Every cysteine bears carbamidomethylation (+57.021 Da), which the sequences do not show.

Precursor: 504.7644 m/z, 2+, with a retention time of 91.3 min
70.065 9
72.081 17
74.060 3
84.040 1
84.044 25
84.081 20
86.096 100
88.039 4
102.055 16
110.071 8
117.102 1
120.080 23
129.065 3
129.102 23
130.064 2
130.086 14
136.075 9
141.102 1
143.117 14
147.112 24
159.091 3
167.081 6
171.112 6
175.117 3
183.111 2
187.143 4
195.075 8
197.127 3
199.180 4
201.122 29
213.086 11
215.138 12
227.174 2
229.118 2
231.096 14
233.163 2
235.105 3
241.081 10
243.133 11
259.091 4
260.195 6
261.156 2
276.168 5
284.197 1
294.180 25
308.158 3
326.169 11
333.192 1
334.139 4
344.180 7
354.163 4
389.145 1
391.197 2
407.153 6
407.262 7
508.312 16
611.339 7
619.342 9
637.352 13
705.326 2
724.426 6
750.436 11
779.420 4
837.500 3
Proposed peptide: EELETLFK (prob. 99%)
Mods: none; Molecular formula: C46H73N9O16; Calculated monoisotopic mass: 1007.5175 Da; Intensity explained: 66%; Backbone bonds with an ion: 6 of 7; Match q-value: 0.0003; Measured neutral mass: 1007.514 Da
Fragment ions: 86.096 -> immonium L/I; 294.180 -> y2; 84.044 -> immonium E-H2O; 147.112 -> y1; 129.102 -> y1-H2O; 120.080 -> immonium F; 84.081 -> immonium K-NH3; 508.312 -> y4; 102.055 -> a1; 130.086 -> y1-NH3; 231.096 -> a2; 637.352 -> y5; 215.138 -> internal TL; 243.133 -> internal EL; 750.436 -> y6; 241.081 -> b2-H2O; 619.342 -> y5-H2O; 344.180 -> a3; 407.262 -> y3; 276.168 -> y2-H2O; 354.163 -> b3-H2O; 187.143 -> internal TL-CO; 259.091 -> b2; 197.127 -> internal TL-H2O; 74.060 -> immonium T; 233.163 -> internal LF-CO; 261.156 -> internal LF

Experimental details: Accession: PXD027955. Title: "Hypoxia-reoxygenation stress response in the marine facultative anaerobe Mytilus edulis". Derived from Mytilus edulis. Cleaved with trypsin. What were the spectra measured on? Q Exactive.